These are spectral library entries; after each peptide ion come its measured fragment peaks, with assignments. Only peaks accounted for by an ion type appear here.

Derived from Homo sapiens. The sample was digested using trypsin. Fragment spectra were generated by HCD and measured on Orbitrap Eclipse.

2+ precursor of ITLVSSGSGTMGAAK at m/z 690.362
(129.102 0.10) y1-H2O; (185.164 0.12) int(LV-CO);
(187.143 0.18) a2; (197.128 0.26) b2-H2O;
(213.160 0.07) int(LV); (215.139 0.37) b2;
(218.150 0.05) y2; (310.212 0.49) b3-H2O;
(328.222 0.08) b3; (346.209 0.09) y4;
(635.319 0.06) y7; (722.346 0.08) y8;
(779.371 0.21) y9; (866.399 0.25) y10;
(935.427 0.06) y11-H2O; (953.433 1.00) y11;
(1052.499 0.34) y12; (1165.577 0.14) y13
Confidence: 0.99

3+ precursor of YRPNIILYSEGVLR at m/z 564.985
(136.075 1.00) immonium Y; (175.119 0.14) y1;
(444.293 0.11) y4; (531.270 0.10) b4;
(573.329 0.06) y5; (644.346 0.26) b5;
(660.367 0.25) y6; (729.441 0.06) a6;
(757.438 0.21) b6; (806.410 0.13) y7-NH3;
(823.430 0.25) y7; (870.524 0.13) b7;
(936.510 0.17) y8
Confidence: 0.99

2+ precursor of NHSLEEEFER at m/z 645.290
(175.119 0.15) y1; (235.081 0.43) b2-NH3;
(252.109 0.53) b2; (322.114 0.10) b3-NH3;
(579.261 0.10) y9-H2O^2; (588.267 0.17) y9^2;
(636.780 0.26) parent-NH3^2; (709.314 0.14) y5;
(838.355 0.21) y6; (951.438 0.31) y7;
(1038.470 1.00) y8
Confidence: 0.99